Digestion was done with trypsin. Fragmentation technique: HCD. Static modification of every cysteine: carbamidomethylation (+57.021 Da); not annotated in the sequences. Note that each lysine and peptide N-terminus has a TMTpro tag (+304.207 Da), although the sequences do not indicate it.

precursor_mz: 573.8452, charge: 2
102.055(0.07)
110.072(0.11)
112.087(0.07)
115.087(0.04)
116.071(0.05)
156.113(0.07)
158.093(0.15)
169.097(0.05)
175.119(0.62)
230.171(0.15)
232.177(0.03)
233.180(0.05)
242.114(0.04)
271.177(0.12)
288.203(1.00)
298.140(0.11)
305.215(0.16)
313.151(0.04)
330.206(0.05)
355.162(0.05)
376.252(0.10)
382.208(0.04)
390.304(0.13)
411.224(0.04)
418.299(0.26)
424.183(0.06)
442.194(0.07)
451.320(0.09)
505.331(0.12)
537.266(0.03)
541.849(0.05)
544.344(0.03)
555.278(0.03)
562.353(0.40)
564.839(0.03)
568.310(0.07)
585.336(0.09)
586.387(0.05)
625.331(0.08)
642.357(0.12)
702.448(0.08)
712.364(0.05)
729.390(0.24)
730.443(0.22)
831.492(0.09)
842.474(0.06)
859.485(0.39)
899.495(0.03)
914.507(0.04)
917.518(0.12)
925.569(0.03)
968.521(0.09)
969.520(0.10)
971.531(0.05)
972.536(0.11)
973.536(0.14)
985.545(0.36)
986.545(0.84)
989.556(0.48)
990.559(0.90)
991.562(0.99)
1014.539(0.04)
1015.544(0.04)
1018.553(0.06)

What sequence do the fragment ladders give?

A precursor at m/z 573.8452 with charge 2+ means a neutral mass of 1145.676 Da.

Here is the y series, read from the C-terminus and starting from water plus a proton (19.018):
y1 175.119: +156.101 = R
y2 288.203: +113.084 = L/I
y 585.336: +297.133 = a stretch that the mass alone does not identify
y 642.357: +57.021 = G
y 729.390: +87.033 = S
From the last y ion to the intact peptide (MH+): 417.29 = L/I with the terminal +304.21

The b series is read from the N-terminus and starts from a proton (1.007):
b1 418.299: +417.292 = L/I with the terminal +304.21
b2 505.331: +87.032 = S
b3 562.353: +57.022 = G
b5 730.443: +168.090 = a gap that fits A + P (order open)
b6 859.485: +129.042 = E
Going from the last b ion to the whole peptide (MH+ minus water): 269.19 = a gap that fits L/I + R (order open)

Reading, N- to C-terminus: LSG(168.090 Da)ELR (unresolved stretches are given as masses). I and L are not distinguished.

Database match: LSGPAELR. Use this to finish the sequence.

Gap 168.090 -> PA (168.090)
Its calculated mass is 1145.673 Da, and the precursor gives 1145.676.

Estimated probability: 0.99
Assigned peaks: 102.055 (E immonium), 112.087 (R-NH3 immonium), 158.093 (y1-NH3), 175.119 (y1), 242.114 (SGP internal), 271.177 (y2-NH3), 288.203 (y2), 298.140 (PAE internal), 305.215 (tag ion), 313.151 (SGPA internal), 355.162 (GPAE internal), 390.304 (a1), 411.224 (PAEL internal), 418.299 (b1), 505.331 (b2), 544.344 (b3-H2O), 562.353 (b3), 564.839 (precursor-H2O^2), 568.310 (y5-NH3), 585.336 (y5), 625.331 (y6-NH3), 642.357 (y6), 702.448 (a5), 712.364 (y7-NH3), 729.390 (y7), 730.443 (b5), 831.492 (a6), 859.485 (b6)